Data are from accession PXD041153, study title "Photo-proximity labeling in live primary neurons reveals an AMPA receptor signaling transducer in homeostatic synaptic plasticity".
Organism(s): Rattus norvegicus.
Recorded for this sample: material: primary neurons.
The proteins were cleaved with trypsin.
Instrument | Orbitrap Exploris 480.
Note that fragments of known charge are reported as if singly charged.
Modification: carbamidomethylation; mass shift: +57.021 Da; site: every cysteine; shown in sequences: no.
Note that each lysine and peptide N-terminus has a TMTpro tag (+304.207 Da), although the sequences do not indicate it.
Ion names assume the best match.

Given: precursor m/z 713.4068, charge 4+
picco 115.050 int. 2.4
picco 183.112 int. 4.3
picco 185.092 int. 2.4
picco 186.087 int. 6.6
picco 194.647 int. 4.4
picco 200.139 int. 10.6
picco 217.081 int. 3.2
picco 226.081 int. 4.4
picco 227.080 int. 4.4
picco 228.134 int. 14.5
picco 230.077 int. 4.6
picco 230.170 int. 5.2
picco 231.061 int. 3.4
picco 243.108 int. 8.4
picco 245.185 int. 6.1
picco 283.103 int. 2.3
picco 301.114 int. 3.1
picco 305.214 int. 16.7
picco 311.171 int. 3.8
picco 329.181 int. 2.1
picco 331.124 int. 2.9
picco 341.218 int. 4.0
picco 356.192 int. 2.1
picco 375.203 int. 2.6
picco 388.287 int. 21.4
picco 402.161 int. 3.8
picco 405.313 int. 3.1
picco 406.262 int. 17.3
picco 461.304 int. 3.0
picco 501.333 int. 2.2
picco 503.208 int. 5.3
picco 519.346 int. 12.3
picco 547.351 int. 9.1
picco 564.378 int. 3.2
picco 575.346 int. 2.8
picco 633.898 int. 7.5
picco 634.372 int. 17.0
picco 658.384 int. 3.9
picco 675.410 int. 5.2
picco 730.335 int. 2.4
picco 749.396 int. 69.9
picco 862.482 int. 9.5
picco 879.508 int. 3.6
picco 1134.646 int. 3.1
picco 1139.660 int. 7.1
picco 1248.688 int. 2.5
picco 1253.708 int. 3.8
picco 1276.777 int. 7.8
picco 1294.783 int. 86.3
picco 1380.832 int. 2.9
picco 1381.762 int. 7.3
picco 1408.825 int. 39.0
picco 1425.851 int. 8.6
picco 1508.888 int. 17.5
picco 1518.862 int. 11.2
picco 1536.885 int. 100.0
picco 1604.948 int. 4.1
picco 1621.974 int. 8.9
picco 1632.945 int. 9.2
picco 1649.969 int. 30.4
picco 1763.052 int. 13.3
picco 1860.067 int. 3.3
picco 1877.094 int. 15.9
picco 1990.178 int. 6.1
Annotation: 245.185 y2, 406.262 b1, 519.346 b2, 634.372 b3, 749.396 b4, 862.482 b5, 1294.783 b6, 1408.825 b7, 1536.885 b8, 1649.969 b9, 1763.052 b10, 1877.094 b11, 1990.178 b12, 341.218 y3-H2O, 501.333 b2-H2O, 1276.777 b6-H2O, 1518.862 b8-H2O, 1632.945 b9-NH3, 1860.067 b11-NH3, 1380.832 a7, 1508.888 a8, 1621.974 a9, 186.087 internal NA, 200.139 internal LN-CO, 217.081 internal TD, 228.134 internal LN, 230.077 internal DN, 231.061 internal DD, 243.108 internal NQ, 301.114 internal DNA, 311.171 internal NLT-H2O, 329.181 internal NLT, 331.124 internal TDN, 356.192 internal NQI, 402.161 internal TDNA, 547.351 internal KN, 675.410 internal KNQ, 305.214 cleaved tag
Hits:
1. TIDDLKNQILNLTTDNANIL | 99%
PTMs: only the fixed ones
Share of listed intensity explained: 83%
Bonds covered: 13 of 19
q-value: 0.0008
Source protein: Keratin, type I cytoskeletal 10 (KRT10, P13645)
Species: Homo sapiens
Measured neutral mass: 2849.598 Da
Peptide ends: one end was not made by the enzyme